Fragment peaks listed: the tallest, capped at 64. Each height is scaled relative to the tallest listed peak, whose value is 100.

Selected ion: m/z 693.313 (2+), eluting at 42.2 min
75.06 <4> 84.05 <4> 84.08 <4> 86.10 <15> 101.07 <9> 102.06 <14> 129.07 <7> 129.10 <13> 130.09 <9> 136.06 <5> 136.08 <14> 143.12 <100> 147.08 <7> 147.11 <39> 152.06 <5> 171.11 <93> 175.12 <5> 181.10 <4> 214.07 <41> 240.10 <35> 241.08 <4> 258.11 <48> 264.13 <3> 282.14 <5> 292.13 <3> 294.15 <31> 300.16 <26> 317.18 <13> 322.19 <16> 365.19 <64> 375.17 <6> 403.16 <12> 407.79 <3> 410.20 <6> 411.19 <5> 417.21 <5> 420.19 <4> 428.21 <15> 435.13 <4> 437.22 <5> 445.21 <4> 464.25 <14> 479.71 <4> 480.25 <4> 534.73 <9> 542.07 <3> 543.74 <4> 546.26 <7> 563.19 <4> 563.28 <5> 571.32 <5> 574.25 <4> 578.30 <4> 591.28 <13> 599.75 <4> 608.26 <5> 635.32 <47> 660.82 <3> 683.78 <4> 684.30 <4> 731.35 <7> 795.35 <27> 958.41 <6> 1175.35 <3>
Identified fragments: 143.12 [a2]; 171.11 [b2]; 365.19 [y3]; 258.11 [internal-EQ]; 635.32 [y6]; 147.11 [y1]; 240.10 [internal-EQ-H2O]; 294.15 [y2]; 795.35 [y7]; 300.16 [b3]; 428.21 [b4]; 86.10 [Imm-L/I]; 102.06 [Imm-E]; 464.25 [y4]; 136.08 [Imm-Y]; 591.28 [b5]; 129.10 [y1-H2O]; 101.07 [Imm-Q]; 130.09 [y1-NH3]; 731.35 [y7-CH4SO]; 410.20 [b4-H2O]; 958.41 [y8]; 411.19 [b4-NH3]; 282.14 [b3-H2O]; 608.26 [y10 2+]; 563.28 [a5]; 571.32 [y6-CH4SO]; 599.75 [y10-NH3 2+]; 684.30 [precursor-H2O 2+]; 84.08 [Imm-K-NH3]; 84.05 [Imm-E-H2O]; 479.71 [y8 2+]; 578.30 [y5]; 574.25 [b5-NH3]; 543.74 [y9 2+]; 292.13 [internal-QY]; 264.13 [internal-QY-CO]
Hits:
1) GIEQYC[Carbamidomethyl]GNVAM[Oxidation]K 0.99
Mods: carbamidomethylation on C6 and oxidation on M11
Calculated mass: 1384.6115 Da
Matched intensity: 79%
Cleavages seen: 10 of 11
Protein: Argonaute (CNAG_04609, J9VW13)
Location: 625-636
Taxon: Cryptococcus neoformans
Observed mass: 1384.611 Da
Order not shown by the fragments: G1-I2

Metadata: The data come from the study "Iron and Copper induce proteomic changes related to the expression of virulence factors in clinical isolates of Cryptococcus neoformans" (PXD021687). The specimen is from Cryptococcus neoformans VNI. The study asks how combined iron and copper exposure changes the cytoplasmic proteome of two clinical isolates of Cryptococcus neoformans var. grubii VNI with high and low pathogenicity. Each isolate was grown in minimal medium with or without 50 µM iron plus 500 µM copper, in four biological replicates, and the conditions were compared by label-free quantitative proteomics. The proteins were cleaved with trypsin. Recorded on Q Exactive HF.